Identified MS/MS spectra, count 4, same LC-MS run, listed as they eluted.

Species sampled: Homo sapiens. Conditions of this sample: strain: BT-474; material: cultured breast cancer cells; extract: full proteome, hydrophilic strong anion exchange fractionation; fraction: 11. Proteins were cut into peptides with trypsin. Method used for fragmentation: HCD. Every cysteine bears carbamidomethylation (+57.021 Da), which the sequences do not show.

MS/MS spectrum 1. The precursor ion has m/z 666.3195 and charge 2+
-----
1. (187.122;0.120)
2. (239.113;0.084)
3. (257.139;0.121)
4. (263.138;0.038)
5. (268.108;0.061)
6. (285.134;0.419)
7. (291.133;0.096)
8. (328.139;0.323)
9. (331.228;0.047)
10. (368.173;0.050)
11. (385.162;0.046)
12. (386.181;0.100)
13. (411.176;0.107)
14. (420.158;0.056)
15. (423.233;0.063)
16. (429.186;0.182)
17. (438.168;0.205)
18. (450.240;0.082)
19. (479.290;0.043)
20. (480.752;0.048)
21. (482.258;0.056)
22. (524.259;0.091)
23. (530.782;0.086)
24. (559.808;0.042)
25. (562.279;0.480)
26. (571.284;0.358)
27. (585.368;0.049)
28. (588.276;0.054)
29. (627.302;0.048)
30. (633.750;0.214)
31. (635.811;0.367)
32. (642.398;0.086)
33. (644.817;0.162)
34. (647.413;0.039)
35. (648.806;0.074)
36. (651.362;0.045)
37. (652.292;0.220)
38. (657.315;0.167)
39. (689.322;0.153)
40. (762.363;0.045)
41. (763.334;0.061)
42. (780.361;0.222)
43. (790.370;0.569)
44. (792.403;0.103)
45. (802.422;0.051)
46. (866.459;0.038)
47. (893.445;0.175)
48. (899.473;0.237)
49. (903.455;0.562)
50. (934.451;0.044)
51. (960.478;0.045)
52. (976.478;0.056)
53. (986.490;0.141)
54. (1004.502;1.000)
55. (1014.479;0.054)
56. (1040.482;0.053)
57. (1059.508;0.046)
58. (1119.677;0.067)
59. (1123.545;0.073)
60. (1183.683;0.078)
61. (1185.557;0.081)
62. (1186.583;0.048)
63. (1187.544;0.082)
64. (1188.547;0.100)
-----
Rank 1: [+43.0058]-FHTITTSYYR
Posterior probability: 99%
Elemental formula: C61H86N16O18; Calculated mass: 1330.6306 Da; Error: -4.6 ppm; Protein: Ras-related protein Rab-10 (RAB10, P61026); Precursor neutral mass: 1330.624 Da
Ions assigned: int(HT) (239.113); b2 (328.139); b3-H2O (411.176); b3 (429.186); b4-H2O (524.259); y9-H2O++ (562.279); y9++ (571.284); y4 (588.276); precursor-H2O++ (657.315); y5 (689.322); y6 (790.370); y7 (903.455); y8-H2O (986.490); y8 (1004.502); y9-H2O (1123.545)

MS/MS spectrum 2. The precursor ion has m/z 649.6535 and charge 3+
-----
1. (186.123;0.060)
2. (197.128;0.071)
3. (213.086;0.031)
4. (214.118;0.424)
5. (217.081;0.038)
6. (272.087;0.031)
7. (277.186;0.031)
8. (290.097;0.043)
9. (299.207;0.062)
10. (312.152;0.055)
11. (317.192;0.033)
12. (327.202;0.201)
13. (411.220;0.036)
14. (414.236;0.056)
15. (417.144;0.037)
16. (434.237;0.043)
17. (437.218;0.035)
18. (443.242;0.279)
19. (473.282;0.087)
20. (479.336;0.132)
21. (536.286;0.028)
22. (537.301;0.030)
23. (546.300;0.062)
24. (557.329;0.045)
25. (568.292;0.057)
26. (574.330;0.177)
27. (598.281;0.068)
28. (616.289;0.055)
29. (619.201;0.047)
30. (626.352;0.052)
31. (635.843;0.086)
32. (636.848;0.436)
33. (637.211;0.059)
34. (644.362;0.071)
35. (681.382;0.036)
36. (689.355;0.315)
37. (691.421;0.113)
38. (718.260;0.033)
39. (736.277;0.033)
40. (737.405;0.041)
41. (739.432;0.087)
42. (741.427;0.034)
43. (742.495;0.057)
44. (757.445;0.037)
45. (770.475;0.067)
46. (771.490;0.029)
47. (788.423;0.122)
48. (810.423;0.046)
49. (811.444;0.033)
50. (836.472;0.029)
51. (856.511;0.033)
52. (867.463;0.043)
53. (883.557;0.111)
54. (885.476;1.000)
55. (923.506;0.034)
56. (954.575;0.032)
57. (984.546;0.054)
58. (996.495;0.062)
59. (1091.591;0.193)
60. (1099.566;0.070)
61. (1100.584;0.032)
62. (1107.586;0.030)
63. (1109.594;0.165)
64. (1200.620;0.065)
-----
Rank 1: [+43.0058]-GLLSDSMTDVPVDTGVAAR
Posterior probability: 99%
Elemental formula: C80H135N23O31S; Calculated mass: 1945.9415 Da; Error: -1.5 ppm; Protein: Tumor protein D54 (TPD52L2, O43399); Precursor neutral mass: 1945.939 Da
Ions assigned: a2 (186.123); int(VP) (197.128); b2 (214.118); int(TD) (217.081); int(SDS-H2O) (272.087); int(SDS) (290.097); a3 (299.207); int(DVP) (312.152); y3 (317.192); b3 (327.202); int(DVPV) (411.220); b4 (414.236); y9-H2O++ (434.237); y9++ (443.242); y5 (473.282); y6 (574.330); b6-H2O (598.281); b6 (616.289); y7 (689.355); y8 (788.423); y9-H2O (867.463); y9 (885.476); y10 (984.546); y11 (1099.566); y12 (1200.620)

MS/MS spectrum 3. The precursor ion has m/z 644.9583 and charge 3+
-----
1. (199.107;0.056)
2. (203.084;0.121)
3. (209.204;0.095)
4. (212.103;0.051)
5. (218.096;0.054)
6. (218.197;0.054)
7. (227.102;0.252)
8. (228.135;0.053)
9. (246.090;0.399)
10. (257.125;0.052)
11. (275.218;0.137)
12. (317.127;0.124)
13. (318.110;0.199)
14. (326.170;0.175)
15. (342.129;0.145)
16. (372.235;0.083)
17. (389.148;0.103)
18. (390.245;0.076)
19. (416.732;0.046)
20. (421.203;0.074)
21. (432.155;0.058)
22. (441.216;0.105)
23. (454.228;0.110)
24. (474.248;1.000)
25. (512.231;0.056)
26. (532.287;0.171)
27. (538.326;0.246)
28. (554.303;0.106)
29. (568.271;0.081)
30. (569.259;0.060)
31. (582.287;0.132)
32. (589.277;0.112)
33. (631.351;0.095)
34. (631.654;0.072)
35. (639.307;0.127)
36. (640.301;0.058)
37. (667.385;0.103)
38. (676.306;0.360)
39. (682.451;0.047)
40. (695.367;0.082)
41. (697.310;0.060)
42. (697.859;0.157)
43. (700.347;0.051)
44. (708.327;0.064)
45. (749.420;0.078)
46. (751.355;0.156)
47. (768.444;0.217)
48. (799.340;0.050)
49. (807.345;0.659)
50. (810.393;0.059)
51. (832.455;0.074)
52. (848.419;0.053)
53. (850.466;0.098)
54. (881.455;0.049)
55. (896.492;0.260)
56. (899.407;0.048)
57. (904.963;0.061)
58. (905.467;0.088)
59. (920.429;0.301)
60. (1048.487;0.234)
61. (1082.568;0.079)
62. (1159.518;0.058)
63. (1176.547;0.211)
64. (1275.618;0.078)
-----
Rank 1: [+43.0058]-AMADPEVQQIMSDPAMR
Posterior probability: 99%
Elemental formula: C78H129N23O28S3; Calculated mass: 1931.8540 Da; Error: -0.5 ppm; Protein: Stress-induced-phosphoprotein 1 (STIP1, P31948); Precursor neutral mass: 1931.853 Da
Ions assigned: int(PE-CO) (199.107); int(MA) (203.084); a2 (218.096); int(PE) (227.102); int(VQ) (228.135); b2 (246.090); int(QQ) (257.125); b3 (317.127); int(MAD) (318.110); int(PEV) (326.170); int(DPE) (342.129); b4 (432.155); int(PEVQ) (454.228); y4 (474.248); int(PEVQQ) (582.287); y5 (589.277); y6 (676.306); int(PEVQQI) (695.367); y13++ (751.355); y7 (807.345); y8 (920.429); y9 (1048.487); y10-NH3 (1159.518); y10 (1176.547); y11 (1275.618)

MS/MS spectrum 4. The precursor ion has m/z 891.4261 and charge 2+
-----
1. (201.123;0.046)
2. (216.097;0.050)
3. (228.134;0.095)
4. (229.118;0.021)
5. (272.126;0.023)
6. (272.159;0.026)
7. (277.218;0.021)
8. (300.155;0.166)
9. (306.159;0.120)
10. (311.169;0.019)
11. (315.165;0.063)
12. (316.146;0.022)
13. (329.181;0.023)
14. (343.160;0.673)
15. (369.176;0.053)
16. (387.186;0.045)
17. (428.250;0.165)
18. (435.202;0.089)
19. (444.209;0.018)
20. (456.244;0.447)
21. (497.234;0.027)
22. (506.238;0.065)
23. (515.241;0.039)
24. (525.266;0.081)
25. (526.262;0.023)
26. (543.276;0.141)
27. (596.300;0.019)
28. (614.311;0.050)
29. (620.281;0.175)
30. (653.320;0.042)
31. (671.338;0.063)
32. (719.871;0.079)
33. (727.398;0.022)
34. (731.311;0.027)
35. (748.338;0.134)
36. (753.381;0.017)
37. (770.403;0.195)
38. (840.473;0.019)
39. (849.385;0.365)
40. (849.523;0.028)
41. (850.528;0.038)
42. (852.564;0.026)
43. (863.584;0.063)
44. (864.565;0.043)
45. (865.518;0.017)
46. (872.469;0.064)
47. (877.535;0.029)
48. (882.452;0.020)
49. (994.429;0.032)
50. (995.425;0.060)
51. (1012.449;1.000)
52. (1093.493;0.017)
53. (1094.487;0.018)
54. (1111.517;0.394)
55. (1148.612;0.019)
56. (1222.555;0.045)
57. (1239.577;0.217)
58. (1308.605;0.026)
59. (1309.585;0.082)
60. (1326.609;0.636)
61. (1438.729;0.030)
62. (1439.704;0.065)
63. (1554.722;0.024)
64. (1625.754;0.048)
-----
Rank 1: [+43.0058]-IADISQVYTQNAEMR
Posterior probability: 99%
Elemental formula: C74H120N22O27S; Calculated mass: 1780.8414 Da; Error: -2.1 ppm; Protein: Proteasome subunit alpha type-6 (PSMA6, P60900); Precursor neutral mass: 1780.838 Da
Ions assigned: int(IS) (201.123); int(SQ) (216.097); b2 (228.134); int(DI) (229.118); int(ADI) (300.155); y2 (306.159); int(ISQ-H2O) (311.169); a3 (315.165); int(ISQ) (329.181); b3 (343.160); int(ADIS) (387.186); a4 (428.250); y3 (435.202); int(DISQ) (444.209); b4 (456.244); y4 (506.238); b5-H2O (525.266); b5 (543.276); y5 (620.281); b6-H2O (653.320); b6 (671.338); y6-NH3 (731.311); y6 (748.338); b7-NH3 (753.381); b7 (770.403); y7 (849.385); y8-NH3 (995.425); y8 (1012.449); y9-NH3 (1094.487); y9 (1111.517); y10-NH3 (1222.555); y10 (1239.577); y11-H2O (1308.605); y11-NH3 (1309.585); y11 (1326.609); y12 (1439.704); y13 (1554.722); y14 (1625.754)